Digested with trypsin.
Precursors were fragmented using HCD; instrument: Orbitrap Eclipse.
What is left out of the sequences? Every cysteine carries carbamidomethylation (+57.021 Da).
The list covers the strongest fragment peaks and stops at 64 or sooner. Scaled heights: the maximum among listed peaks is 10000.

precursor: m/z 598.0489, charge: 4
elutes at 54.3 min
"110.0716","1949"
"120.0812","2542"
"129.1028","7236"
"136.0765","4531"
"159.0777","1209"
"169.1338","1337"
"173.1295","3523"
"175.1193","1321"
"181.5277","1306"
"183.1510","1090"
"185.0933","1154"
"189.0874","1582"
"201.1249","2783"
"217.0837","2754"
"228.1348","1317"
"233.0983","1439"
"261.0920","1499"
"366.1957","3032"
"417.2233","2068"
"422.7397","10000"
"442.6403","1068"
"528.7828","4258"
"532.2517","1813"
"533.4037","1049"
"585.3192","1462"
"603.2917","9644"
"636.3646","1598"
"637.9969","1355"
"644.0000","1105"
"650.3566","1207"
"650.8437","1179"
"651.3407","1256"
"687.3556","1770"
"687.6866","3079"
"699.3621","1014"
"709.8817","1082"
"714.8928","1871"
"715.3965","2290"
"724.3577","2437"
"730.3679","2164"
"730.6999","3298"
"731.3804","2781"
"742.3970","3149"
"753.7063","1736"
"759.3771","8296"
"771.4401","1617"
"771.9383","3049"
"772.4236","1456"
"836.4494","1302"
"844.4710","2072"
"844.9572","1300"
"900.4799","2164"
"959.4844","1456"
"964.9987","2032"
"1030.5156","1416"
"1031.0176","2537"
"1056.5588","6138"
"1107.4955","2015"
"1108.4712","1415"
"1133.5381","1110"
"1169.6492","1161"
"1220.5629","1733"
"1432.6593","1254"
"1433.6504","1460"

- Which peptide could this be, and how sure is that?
  ISEMEEELKMLPDLKADNQR
Reliability: very high

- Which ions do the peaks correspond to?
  [(173.13, "a2"), (175.12, "y1"), (189.09, "internal SE-28"), (201.12, "b2"), (217.08, "internal SE"), (233.10, "internal EM-28"), (261.09, "internal EM"), (366.20, "y6^2"), (417.22, "y3"), (422.74, "y7^2"), (528.78, "y9^2"), (532.25, "y4"), (585.32, "y10^2"), (603.29, "y5"), (650.84, "y11^2"), (651.34, "y11^2 13C"), (687.36, "y17^3"), (687.69, "y17^3 13C"), (714.89, "y12^2"), (715.40, "y12^2 13C"), (730.37, "y18^3"), (730.70, "y18^3 13C"), (731.38, "y6"), (759.38, "y19^3"), (771.44, "y13^2"), (844.47, "y7"), (900.48, "y15^2"), (959.48, "y8"), (965.00, "y16^2"), (1030.52, "y17^2"), (1031.02, "y17^2 13C"), (1056.56, "y9"), (1169.65, "y10"), (1220.56, "b10")]

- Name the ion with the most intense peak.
  The ion observed at m/z 422.7397 is y7^2. It represents the last 7 residues (LKADNQR), charge 2+.

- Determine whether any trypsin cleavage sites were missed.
  The missed-cleavage count is 2, with no cut after K9 and K15.